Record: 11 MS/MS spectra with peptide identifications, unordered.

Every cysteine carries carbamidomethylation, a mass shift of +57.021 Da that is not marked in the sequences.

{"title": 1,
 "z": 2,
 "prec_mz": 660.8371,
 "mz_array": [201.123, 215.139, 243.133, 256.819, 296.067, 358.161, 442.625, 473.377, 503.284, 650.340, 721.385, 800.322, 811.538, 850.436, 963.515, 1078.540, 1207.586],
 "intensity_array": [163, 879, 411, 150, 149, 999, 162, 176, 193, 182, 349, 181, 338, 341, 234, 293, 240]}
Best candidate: IEDLEAFLNEK
ID confidence: 99%
Also possible: none
Backbone bonds with an ion: 6 of 10
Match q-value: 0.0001
Protein match: Large ribosomal subunit protein eL22 (rpl-22, P52819)
Assignments: 358.161 (b3) | 215.139 (a2) | 243.133 (b2) | 721.385 (y6) | 850.436 (y7) | 1078.540 (y9) | 1207.586 (y10) | 963.515 (y8) | 503.284 (y4)

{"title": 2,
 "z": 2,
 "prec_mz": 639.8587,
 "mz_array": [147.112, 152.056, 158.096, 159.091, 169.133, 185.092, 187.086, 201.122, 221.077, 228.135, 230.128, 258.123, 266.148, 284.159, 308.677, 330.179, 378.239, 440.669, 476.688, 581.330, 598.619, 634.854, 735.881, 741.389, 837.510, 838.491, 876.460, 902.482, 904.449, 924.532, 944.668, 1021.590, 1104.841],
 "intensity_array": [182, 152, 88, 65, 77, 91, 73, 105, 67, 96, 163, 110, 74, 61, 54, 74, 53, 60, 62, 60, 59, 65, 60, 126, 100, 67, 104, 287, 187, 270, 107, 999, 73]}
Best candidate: WAPSVTTIIYK
ID confidence: 90%
Also possible: none
Backbone bonds with an ion: 4 of 10
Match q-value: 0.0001
Protein match: SWI/SNF chromatin remodeling complex core catalytic subunit swsn-4 (swsn-4, G5EF53)
Assignments: 1021.590 (y9) | 924.532 (y8) | 147.112 (y1) | 230.128 (a2) | 258.123 (b2) | 201.122 (internal VT) | 837.510 (y7) | 185.092 (internal PS) | 266.148 (internal PSV-H2O) | 159.091 (Imm-W) | 284.159 (internal PSV)

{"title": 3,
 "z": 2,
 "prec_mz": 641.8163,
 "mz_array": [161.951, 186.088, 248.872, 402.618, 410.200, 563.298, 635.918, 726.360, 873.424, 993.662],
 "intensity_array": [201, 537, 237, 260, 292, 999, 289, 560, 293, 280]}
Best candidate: [Gln->pyro-Glu]-QLGQFYGLMSR
ID confidence: 90%
Also possible: none
Backbone bonds with an ion: 3 of 10
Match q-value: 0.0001
Protein match: Alpha,alpha-trehalose-phosphate synthase [UDP-forming] 1 (tps-1, Q7YZT6)
Assignments: 563.298 (y5) | 726.360 (y6) | 186.088 (internal GQ) | 873.424 (y7) | 410.200 (b4)

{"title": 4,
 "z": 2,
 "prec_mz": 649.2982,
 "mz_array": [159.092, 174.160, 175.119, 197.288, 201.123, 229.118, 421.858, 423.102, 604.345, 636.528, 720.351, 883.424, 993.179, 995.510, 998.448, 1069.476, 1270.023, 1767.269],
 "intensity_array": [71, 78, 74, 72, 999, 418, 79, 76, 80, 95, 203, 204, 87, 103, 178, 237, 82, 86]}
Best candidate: DLADYGWACVK
ID confidence: 90%
Also possible: none
Backbone bonds with an ion: 4 of 10
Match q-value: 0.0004
Protein match: C3HC-type domain-containing protein (npp-27, Q9GYR0)
Assignments: 201.123 (a2) | 229.118 (b2) | 1069.476 (y9) | 883.424 (y7) | 720.351 (y6) | 998.448 (y8) | 159.092 (Imm-W)

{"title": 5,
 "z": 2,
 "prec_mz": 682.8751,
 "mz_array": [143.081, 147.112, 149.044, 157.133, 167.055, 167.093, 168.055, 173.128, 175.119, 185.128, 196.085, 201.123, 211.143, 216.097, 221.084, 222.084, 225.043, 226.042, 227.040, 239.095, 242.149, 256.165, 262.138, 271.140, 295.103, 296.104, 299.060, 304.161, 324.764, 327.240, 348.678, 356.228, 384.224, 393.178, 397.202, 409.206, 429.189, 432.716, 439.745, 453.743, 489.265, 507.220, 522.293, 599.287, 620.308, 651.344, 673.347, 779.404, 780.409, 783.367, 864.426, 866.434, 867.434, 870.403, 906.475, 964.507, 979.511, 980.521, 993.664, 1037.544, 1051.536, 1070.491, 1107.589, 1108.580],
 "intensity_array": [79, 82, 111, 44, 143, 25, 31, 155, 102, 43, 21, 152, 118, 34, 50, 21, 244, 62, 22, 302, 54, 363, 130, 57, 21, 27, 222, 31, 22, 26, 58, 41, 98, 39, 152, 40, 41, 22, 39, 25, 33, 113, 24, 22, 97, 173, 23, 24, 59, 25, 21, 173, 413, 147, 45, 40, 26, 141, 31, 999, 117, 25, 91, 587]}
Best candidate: LSLSSQNLLFDK
ID confidence: 90%
Also possible: none
Backbone bonds with an ion: 7 of 11
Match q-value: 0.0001
Protein match: RRM domain-containing protein (grld-1, H2KYB8)
Assignments: 173.128 (a2) | 201.123 (b2) | 262.138 (y2) | 1051.536 (y9) | 147.112 (y1) | 409.206 (y3) | 964.507 (y8) | 522.293 (y4)

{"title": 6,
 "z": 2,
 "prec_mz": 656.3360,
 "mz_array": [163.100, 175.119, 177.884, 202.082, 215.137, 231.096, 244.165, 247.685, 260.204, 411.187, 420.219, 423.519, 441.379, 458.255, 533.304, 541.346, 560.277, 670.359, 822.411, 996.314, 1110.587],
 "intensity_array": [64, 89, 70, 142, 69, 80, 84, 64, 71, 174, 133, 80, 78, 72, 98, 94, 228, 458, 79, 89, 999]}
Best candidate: SNPTELHISTGR
ID confidence: 90%
Also possible: none
Backbone bonds with an ion: 5 of 11
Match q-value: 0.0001
Assignments: 1110.587 (y10) | 670.359 (y6) | 560.277 (b11-H2O++) | 202.082 (b2) | 420.219 (y4) | 533.304 (y5) | 175.119 (y1) | 231.096 (internal TE)

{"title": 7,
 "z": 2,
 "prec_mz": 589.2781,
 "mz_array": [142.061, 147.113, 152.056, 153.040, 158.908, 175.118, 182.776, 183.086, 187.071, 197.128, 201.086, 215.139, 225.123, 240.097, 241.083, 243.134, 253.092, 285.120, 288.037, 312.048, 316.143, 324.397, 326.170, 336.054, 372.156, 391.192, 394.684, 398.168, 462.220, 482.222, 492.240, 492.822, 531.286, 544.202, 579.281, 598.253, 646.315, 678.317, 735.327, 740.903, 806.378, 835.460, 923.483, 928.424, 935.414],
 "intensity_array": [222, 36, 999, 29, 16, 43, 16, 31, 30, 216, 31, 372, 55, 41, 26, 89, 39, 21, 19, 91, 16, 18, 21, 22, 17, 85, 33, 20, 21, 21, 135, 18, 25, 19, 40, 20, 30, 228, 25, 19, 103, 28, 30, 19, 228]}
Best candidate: EIEQWTSER
ID confidence: 99%
Also possible: none
Backbone bonds with an ion: 6 of 8
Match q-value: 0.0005
Protein match: Tat-binding homolog 7 (lex-1, P54816)
Assignments: 215.139 (a2) | 678.317 (y5) | 935.414 (y7) | 492.240 (y4) | 806.378 (y6) | 243.134 (b2) | 391.192 (y3) | 225.123 (b2-H2O) | 175.118 (y1) | 394.684 (y6-H2O++) | 482.222 (b4-H2O)

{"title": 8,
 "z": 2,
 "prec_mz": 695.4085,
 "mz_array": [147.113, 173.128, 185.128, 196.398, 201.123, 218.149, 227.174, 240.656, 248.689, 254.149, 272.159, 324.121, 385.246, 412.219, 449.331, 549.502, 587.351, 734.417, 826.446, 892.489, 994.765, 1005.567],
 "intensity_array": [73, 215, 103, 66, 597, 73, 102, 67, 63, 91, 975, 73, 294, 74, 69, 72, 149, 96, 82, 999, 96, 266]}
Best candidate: SLALISAFGALGAAK
ID confidence: 99%
Also possible: none
Backbone bonds with an ion: 8 of 14
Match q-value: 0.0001
Protein match: TOG domain-containing protein (gcn-1, B3CJ34)
Assignments: 892.489 (y10) | 272.159 (b3) | 201.123 (b2) | 385.246 (b4) | 1005.567 (y11) | 173.128 (a2) | 587.351 (y7) | 185.128 (internal LA) | 227.174 (internal LI) | 734.417 (y8) | 254.149 (b3-H2O) | 218.149 (y2) | 147.113 (y1)

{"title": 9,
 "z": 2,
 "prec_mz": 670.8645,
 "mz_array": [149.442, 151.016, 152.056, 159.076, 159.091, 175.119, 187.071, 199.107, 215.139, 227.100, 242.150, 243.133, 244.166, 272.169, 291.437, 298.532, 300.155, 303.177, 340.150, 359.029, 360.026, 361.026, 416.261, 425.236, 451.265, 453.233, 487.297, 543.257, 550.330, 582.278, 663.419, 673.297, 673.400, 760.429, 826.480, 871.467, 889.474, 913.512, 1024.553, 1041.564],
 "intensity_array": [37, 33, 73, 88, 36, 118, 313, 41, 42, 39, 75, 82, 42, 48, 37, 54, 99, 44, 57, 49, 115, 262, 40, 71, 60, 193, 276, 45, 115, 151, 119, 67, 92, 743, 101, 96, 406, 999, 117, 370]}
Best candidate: DALQSYIVLYR
ID confidence: 99%
Also possible: none
Backbone bonds with an ion: 8 of 10
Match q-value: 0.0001
Protein match: Ubiquitin carboxyl-terminal hydrolase 36 (CELE_T22F3.2, H2L010)
Assignments: 913.512 (y7) | 1041.564 (y8) | 187.071 (b2) | 663.419 (y5) | 175.119 (y1) | 1024.553 (y8-NH3) | 550.330 (y4) | 826.480 (y6) | 300.155 (b3) | 159.076 (a2) | 242.150 (internal LQ) | 451.265 (y3)

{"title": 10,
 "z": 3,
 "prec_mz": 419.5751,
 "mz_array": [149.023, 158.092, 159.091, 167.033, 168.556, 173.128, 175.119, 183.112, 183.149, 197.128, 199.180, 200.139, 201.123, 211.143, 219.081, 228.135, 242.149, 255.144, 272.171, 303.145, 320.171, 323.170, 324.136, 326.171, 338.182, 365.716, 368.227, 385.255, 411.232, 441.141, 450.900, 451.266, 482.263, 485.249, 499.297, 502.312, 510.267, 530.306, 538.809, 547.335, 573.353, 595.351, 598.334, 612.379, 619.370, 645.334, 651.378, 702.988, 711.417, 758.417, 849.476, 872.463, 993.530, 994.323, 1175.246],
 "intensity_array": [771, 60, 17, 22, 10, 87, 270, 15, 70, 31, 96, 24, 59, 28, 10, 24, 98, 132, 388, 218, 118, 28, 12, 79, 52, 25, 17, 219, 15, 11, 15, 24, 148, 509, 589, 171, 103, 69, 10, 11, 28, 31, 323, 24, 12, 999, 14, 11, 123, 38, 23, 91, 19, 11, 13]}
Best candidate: YRPLDINLPR
ID confidence: 99%
Also possible: none
Backbone bonds with an ion: 7 of 9
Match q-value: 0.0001
Protein match: Steroid-phosphate phosphatase (T07F12.1, Q22323)
Assignments: 645.334 (b5) | 499.297 (y4) | 272.171 (y2) | 175.119 (y1) | 385.255 (y3) | 303.145 (b2-NH3) | 502.312 (a4) | 255.144 (y2-NH3) | 320.171 (b2) | 872.463 (b7) | 326.171 (internal PLD) | 183.149 (internal PL-CO) | 530.306 (b4) | 158.092 (y1-NH3) | 758.417 (b6) | 595.351 (y5-NH3) | 211.143 (internal PL) | 323.170 (b5++) | 612.379 (y5) | 200.139 (internal IN-CO) | 228.135 (internal IN) | 368.227 (y3-NH3) | 538.809 (y9-NH3++)

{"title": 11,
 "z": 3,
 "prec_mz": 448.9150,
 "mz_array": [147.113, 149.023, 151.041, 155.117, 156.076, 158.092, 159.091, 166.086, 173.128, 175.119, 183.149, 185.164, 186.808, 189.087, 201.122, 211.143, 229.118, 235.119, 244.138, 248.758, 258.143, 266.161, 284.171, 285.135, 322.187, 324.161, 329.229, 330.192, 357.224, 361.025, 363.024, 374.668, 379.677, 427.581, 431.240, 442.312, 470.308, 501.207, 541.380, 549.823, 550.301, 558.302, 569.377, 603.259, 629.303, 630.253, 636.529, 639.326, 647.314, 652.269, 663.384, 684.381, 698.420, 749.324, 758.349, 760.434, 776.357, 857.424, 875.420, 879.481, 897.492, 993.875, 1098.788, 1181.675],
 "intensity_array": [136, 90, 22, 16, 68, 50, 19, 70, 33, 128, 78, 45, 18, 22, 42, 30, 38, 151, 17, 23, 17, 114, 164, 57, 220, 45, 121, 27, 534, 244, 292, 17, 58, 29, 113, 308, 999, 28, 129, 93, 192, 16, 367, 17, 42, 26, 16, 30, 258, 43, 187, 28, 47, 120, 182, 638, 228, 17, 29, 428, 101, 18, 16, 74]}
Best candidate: RSLIVESEFHK
ID confidence: 99%
Also possible: none
Backbone bonds with an ion: 8 of 10
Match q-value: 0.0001
Protein match: DIOX_N domain-containing protein (lin-40, O61907)
Assignments: 470.308 (b4) | 357.224 (b3) | 569.377 (b5) | 442.312 (a4) | 647.314 (y5) | 776.357 (y6) | 758.349 (y6-H2O) | 284.171 (y2) | 147.113 (y1) | 541.380 (a5) | 329.229 (a3) | 266.161 (y2-H2O) | 431.240 (y3) | 379.677 (y6-H2O++) | 285.135 (internal FH) | 698.420 (b6) | 324.161 (y5++) | 201.122 (internal SL) | 629.303 (y5-H2O) | 229.118 (internal VE) | 173.128 (internal SL-CO) | 875.420 (y7) | 501.207 (internal SEFH) | 244.138 (b2)

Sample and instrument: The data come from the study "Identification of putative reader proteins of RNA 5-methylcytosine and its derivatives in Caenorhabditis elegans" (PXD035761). Species sampled: Caenorhabditis elegans. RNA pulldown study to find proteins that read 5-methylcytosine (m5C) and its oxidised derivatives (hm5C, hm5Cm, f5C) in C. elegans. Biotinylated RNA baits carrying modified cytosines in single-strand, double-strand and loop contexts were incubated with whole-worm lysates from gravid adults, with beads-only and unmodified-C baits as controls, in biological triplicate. Digestion enzyme: trypsin. Acquisition instrument: Q Exactive. These are deconvoluted peaks, so an ion of higher charge, the precursor included, can appear at its 1+ m/z.